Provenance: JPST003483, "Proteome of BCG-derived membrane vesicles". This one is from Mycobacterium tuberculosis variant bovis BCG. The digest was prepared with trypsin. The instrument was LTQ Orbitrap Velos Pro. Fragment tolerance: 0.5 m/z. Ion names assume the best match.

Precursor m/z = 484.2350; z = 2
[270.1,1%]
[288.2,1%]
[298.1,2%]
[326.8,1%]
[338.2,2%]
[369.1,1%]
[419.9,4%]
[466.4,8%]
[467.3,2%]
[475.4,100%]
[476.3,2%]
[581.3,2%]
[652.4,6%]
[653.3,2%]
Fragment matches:
mz,ion
338.2,y2
466.4,y3
581.3,y4
652.4,y5
419.9,y6++
298.1,b2-H2O
475.4,precursor-H2O++
467.3,y3 M+1
653.3,y5 M+1
Rank 1: EWADKYR
ID confidence: 99%
Other candidates: -
Formula: C44H62N12O13; Monoisotopic mass: 966.4559 Da; Explained intensity: 95%; Bond coverage: 5 of 6; Neutral mass: 966.455 Da